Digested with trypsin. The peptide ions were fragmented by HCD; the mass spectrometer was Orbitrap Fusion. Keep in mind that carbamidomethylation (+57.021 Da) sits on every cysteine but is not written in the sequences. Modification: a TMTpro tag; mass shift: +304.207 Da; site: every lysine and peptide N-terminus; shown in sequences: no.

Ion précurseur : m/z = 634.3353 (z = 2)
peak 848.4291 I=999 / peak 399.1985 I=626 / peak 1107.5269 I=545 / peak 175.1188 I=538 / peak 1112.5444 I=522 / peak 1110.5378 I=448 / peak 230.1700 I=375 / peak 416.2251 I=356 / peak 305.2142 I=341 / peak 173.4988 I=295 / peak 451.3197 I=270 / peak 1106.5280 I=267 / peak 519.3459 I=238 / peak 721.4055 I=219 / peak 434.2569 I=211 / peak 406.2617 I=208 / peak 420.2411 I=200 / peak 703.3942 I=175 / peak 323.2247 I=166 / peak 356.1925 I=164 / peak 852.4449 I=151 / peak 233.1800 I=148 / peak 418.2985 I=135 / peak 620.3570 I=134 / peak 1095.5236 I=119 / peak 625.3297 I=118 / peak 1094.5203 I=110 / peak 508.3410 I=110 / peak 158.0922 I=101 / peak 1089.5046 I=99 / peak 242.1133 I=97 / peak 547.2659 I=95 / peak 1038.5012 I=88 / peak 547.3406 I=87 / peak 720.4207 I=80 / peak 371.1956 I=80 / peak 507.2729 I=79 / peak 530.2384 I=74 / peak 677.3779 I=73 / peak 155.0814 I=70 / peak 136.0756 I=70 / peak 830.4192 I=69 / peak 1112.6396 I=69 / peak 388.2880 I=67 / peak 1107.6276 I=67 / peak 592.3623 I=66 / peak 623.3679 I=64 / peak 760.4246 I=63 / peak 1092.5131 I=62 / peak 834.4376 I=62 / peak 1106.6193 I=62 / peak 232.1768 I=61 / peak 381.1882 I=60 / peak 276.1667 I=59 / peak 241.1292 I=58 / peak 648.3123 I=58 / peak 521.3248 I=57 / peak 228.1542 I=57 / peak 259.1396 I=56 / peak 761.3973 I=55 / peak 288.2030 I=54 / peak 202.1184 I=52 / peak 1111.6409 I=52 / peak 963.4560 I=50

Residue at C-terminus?
Residue: arginine (R).

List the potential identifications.
DSLTMPGSR (confident, 99%)

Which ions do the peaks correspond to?
158.0922: y1-NH3 | 175.1188: y1 | 242.1133: int PGS | 305.2142: whole tag | 399.1985: y4-NH3 | 416.2251: y4 | 420.2411: b1 | 507.2729: b2 | 530.2384: y5-NH3 | 547.2659: y5 | 592.3623: a3 | 620.3570: b3 | 625.3297: prec-H2O^2+ | 648.3123: y6 | 703.3942: b4-H2O | 721.4055: b4 | 761.3973: y7 | 830.4192: y8-H2O | 834.4376: b5-H2O | 848.4291: y8 | 852.4449: b5

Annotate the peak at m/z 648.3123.
The annotation at m/z 648.3123 is y6, which stands for the last 6 residues (TMPGSR), charge 1+.

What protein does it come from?
Serine/threonine-protein kinase MARK2 (Mark2, A0A8I5Y7M0), residues 501 to 509.